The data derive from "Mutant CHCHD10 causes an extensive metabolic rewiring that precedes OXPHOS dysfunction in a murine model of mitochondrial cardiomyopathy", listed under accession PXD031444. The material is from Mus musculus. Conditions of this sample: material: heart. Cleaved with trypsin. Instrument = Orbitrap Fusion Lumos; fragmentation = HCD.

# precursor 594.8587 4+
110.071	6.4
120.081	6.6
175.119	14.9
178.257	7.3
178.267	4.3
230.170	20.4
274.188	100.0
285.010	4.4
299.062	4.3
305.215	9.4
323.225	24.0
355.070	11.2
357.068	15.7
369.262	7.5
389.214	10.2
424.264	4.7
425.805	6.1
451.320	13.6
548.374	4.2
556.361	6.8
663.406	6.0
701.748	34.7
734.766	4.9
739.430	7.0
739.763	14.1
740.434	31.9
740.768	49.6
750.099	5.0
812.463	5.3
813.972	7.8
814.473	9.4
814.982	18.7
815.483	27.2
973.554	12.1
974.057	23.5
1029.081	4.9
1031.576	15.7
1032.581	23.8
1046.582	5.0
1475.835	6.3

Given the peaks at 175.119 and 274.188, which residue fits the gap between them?
The gap equals 99.069 and corresponds to valine (V), which has a residue mass of 99.068.

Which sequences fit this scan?
(+304.21)-K(+304.21)LFNLSK(+304.21)EDDVR - firm

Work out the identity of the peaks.
175.119,y1 +R
274.188,y2 +V
389.214,y3 +D
369.262,b1++ +(+304.21)-K(+304.21)
425.805,b2++ +L
556.361,b4++ +FN
663.406,b9+++
701.748,b10+++ +D
734.766,b11+++ +V
120.081,F immonium
305.215,tag ion